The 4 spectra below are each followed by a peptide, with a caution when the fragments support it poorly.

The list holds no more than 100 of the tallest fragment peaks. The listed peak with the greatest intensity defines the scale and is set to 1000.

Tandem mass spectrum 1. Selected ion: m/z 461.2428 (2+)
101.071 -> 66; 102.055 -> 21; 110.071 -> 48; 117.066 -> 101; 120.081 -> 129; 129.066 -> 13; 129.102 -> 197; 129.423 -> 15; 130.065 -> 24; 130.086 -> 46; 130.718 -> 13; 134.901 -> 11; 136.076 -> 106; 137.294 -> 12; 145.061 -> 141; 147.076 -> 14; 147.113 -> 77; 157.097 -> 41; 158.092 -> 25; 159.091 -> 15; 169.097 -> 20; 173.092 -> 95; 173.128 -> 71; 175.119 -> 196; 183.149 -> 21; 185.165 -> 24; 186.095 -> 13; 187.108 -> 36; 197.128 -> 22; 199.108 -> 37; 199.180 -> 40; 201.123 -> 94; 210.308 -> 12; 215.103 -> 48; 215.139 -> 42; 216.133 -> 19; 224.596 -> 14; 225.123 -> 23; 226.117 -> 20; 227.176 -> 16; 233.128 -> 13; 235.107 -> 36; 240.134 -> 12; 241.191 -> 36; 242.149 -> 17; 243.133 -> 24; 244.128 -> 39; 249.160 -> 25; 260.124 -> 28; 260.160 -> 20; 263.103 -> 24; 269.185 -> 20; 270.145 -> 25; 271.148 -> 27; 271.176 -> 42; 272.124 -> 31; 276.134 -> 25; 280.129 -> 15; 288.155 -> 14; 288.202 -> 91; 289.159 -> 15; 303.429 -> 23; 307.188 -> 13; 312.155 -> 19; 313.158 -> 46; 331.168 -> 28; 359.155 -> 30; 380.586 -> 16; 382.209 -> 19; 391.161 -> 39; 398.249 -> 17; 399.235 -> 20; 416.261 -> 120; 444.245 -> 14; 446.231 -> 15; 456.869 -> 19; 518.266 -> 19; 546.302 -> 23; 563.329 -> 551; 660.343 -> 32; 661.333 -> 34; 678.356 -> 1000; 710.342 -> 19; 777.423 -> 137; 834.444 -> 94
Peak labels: y1 at 175.12; y2 at 288.20; y3 at 416.26; y4 at 563.33; y5 at 678.36; y6 at 777.42; y7 at 834.44; b2 at 145.06; b3 at 244.13; b4 at 359.16; y1-NH3 at 158.09; y2-NH3 at 271.18; y3-H2O at 398.25; y3-NH3 at 399.24; y4-NH3 at 546.30; y5-H2O at 660.34; y5-NH3 at 661.33; y5-NH3²⁺ at 331.17; b3-H2O at 226.12; a2 at 117.07; a3 at 216.13; int(GV-CO) at 129.10; int(GV) at 157.10; int(VD-CO) at 187.11; int(VD) at 215.10; int(DF-CO) at 235.11; int(QL) at 242.15; int(DF) at 263.10; int(GVD) at 272.12; int(FQ) at 276.13; int(DFQ) at 391.16; immonium Q at 101.07; immonium F at 120.08
Top candidate: SGVDFQLR
Confidence: 99%
Other possibilities: none in contention
Explained intensity: 70%; Termini: one end was not made by the enzyme

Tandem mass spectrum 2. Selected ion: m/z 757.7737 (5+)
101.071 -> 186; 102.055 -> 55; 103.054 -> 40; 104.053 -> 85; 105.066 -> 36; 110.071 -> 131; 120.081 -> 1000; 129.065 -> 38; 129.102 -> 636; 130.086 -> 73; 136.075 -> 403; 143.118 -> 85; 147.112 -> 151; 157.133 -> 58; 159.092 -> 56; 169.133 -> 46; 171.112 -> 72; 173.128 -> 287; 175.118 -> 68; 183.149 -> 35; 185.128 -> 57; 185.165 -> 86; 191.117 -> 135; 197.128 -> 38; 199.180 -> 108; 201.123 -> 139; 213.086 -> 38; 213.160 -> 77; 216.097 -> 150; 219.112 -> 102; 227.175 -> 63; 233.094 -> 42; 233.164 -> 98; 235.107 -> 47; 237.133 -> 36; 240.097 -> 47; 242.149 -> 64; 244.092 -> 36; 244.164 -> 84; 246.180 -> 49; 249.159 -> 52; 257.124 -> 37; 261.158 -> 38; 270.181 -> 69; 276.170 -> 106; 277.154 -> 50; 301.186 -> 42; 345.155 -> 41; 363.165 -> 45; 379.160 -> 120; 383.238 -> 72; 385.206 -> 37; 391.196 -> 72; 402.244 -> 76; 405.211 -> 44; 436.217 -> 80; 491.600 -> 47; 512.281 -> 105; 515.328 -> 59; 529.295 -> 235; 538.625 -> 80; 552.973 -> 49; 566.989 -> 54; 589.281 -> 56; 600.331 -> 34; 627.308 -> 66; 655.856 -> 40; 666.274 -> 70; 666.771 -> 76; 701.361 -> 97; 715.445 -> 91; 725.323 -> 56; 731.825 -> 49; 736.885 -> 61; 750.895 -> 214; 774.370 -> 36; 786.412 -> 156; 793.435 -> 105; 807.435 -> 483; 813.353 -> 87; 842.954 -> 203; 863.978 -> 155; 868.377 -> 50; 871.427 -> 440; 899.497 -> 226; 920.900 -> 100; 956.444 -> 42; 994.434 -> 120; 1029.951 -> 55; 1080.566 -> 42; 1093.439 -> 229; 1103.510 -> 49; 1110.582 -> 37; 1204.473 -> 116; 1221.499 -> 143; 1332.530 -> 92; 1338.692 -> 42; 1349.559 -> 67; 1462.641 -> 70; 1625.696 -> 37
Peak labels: y1 at 147.11; y2 at 246.18; y3 at 383.24; y4 at 512.28; y5 at 627.31; y6 at 774.37; y7 at 871.43; y7²⁺ at 436.22; y8 at 1093.44; y9 at 1221.50; y10 at 1349.56; y11 at 1462.64; y11²⁺ at 731.83; y12 at 1625.70; y12²⁺ at 813.35; y14²⁺ at 920.90; y15²⁺ at 994.43; y16²⁺ at 1029.95; b2 at 276.17; b3 at 391.20; b8 at 956.44; b9 at 1103.51; b12²⁺ at 701.36; b13²⁺ at 750.90; b14²⁺ at 807.44; b14³⁺ at 538.63; b15²⁺ at 863.98; b16²⁺ at 899.50; b19²⁺ at 1080.57; y1-H2O at 129.10; y1-NH3 at 130.09; y9-NH3 at 1204.47; y10-NH3 at 1332.53; y10-H2O²⁺ at 666.27; y10-NH3²⁺ at 666.77; y13-H2O²⁺ at 868.38; int(LG-CO) at 143.12; int(IA-CO) at 157.13; int(LG) at 171.11; int(IA) at 185.13; int(LV-CO) at 185.17; int(AF-CO) at 191.12; int(LI-CO) at 199.18; int(LV) at 213.16; int(SQ) at 216.10; int(AF) at 219.11; int(LI) at 227.18; int(FS) at 235.11; int(HV) at 237.13; int(LQ) at 242.15; int(YL-CO) at 249.16; int(QQ) at 257.12; int(GLV) at 270.18; int(YL) at 277.15; int(FSQ-H2O) at 345.16; int(FSQ) at 363.17; int(SQY) at 379.16; int(QYL) at 405.21; int(PFDEHV) at 725.32; immonium Q at 101.07; immonium E at 102.06; immonium H at 110.07; immonium F at 120.08; immonium Y at 136.08
Top candidate: FKDLGEEHFKGLVLIAFSQYLQQC[+119.0041]PFDEHVK
Confidence: 90%
Other possibilities: none in contention
Explained intensity: 75%; Organism: Bos taurus

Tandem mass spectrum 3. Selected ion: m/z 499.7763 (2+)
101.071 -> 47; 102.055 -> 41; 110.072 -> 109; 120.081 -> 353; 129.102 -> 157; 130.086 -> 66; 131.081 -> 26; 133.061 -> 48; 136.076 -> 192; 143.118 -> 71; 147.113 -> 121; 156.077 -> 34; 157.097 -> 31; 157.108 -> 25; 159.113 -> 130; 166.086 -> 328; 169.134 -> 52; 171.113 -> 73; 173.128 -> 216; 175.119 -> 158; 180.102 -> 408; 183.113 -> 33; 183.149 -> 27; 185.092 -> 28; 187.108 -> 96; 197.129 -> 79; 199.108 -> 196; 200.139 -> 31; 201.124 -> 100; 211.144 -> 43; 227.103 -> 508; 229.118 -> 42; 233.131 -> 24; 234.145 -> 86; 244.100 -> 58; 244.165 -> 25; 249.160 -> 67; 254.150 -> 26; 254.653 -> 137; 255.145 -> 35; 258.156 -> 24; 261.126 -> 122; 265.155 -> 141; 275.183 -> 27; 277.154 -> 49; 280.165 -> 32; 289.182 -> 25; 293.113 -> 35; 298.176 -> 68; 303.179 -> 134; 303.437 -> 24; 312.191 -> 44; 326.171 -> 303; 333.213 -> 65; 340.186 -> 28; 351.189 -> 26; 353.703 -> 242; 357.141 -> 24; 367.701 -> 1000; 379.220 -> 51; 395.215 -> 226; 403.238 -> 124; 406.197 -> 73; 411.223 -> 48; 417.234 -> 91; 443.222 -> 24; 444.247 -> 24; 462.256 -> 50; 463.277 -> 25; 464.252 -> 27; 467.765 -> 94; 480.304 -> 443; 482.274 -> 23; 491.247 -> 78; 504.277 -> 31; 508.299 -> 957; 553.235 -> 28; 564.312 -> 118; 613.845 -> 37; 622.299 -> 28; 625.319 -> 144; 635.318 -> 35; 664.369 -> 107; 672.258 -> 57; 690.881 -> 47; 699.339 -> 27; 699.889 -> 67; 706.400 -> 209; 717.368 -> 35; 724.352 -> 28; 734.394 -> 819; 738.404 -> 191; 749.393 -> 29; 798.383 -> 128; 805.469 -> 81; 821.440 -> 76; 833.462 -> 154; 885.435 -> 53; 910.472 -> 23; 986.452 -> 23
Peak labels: y1 at 166.09; y2 at 265.16; y4 at 491.25; b2 at 258.16; b3 at 395.22; b4 at 508.30; b4²⁺ at 254.65; b5²⁺ at 303.18; b6 at 734.39; b6²⁺ at 367.70; b7 at 833.46; b7²⁺ at 417.23; b6-NH3 at 717.37; a4 at 480.30; a6 at 706.40; a7 at 805.47; int(PEV) at 326.17; int(LPE) at 340.19; immonium E at 102.06; immonium H at 110.07; immonium F at 120.08
Top candidate: RTHLPEVF
Confidence: 98%
Other possibilities: none in contention
Explained intensity: 49%; Organism: Homo sapiens; Termini: one end was not made by the enzyme

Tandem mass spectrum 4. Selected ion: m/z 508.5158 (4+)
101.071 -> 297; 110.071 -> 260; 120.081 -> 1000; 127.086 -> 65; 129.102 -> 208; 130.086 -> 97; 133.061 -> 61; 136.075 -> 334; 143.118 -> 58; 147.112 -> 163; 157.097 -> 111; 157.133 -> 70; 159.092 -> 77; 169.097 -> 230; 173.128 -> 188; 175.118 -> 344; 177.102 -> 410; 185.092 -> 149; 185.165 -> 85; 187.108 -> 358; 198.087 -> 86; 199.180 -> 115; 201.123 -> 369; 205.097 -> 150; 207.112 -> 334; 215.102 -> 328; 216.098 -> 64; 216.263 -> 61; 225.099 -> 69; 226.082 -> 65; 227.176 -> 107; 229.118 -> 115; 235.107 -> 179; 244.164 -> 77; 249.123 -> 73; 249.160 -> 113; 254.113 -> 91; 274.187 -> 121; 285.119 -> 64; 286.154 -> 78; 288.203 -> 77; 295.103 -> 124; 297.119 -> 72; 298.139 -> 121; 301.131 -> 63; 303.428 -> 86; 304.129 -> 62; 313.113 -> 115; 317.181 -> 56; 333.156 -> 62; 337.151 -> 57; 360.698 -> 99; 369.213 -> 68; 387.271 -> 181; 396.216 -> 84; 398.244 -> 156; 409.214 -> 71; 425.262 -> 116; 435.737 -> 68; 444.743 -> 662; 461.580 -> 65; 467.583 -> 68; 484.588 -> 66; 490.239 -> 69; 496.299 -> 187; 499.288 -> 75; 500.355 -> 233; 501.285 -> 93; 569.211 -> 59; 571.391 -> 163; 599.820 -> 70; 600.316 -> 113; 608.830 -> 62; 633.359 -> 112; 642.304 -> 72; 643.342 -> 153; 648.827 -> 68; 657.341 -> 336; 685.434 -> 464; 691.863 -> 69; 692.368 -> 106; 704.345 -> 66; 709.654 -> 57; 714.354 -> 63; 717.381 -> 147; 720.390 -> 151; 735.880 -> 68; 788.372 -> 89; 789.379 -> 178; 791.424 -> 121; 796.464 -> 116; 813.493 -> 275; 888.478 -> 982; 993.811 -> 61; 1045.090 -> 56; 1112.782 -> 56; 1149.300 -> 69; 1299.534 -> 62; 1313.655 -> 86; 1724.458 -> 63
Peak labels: y1 at 175.12; y2 at 288.20; y3 at 425.26; y4 at 496.30; y5 at 633.36; y5²⁺ at 317.18; y6 at 720.39; y6²⁺ at 360.70; y7 at 791.42; y7²⁺ at 396.22; y8 at 888.48; y8²⁺ at 444.74; y9²⁺ at 501.29; y11²⁺ at 608.83; y12²⁺ at 643.34; y13²⁺ at 691.86; y13³⁺ at 461.58; b2 at 215.10; y8-H2O²⁺ at 435.74; y11-H2O²⁺ at 599.82; y11-NH3²⁺ at 600.32; a2 at 187.11; int(SPS[-18.0106]) at 254.11; int(S[-18.0106]QS) at 285.12; int(SLPA) at 369.21; immonium Q at 101.07; immonium H at 110.07; immonium F at 120.08; y13²⁺ iso1 at 692.37
Top candidate: VDLSFSPS[-18.0106]QSLPASHAHLR
Confidence: 60%
Other possibilities: VDLSFSPSQS[-18.0106]LPASHAHLR (prob. 25%)
Positional isomers that this scan does not fully resolve.
Organism: Homo sapiens

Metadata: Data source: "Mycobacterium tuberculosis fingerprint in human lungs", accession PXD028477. The study's record names Homo sapiens and Mycobacterium tuberculosis H37Rv. The protease used was trypsin. What were the spectra measured on? Q Exactive HF-X.